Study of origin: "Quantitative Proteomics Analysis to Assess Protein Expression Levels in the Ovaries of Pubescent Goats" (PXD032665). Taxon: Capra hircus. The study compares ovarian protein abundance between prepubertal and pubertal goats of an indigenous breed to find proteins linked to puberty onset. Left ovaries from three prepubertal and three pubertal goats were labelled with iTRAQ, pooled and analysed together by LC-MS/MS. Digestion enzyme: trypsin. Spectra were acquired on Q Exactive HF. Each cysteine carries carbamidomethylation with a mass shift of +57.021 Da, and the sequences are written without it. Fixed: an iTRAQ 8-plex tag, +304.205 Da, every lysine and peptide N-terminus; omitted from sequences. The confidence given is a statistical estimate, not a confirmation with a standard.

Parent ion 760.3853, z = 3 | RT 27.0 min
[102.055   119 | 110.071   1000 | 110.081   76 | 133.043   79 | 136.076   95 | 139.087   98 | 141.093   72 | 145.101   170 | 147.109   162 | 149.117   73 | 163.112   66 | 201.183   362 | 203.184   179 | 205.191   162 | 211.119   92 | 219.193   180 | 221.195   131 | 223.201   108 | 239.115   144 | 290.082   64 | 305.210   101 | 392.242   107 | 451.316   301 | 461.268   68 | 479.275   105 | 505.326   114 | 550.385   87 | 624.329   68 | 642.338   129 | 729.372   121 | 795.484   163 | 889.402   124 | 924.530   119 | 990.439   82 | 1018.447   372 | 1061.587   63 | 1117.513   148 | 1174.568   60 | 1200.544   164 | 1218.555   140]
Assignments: 451.316 y1 +K, 550.385 y2 +V, 795.484 y5 +GST, 924.530 y6 +E, 1061.587 y7 +H, 392.242 b1 +S, 479.275 b2 +S, 642.338 b3 +Y, 729.372 b4 +S, 889.402 b5 +C, 1018.447 b6 +E, 1117.513 b7 +V, 1218.555 b8 +T, 461.268 b2-H2O, 624.329 b3-H2O, 1200.544 b8-H2O, 211.119 int. TH-CO, 239.115 int. TH, 290.082 int. CE, 102.055 immonium E, 110.071 immonium H, 133.043 immonium C(cam), 136.076 immonium Y, 305.210 tag ion
Call: SSYSCEVTHEGSTVK, probability 0.99
Chemical formula: C82[13C]14H155N25[15N]2O34S
Calculated monoisotopic mass: 2278.1361 Da
Bond coverage: 12 of 14
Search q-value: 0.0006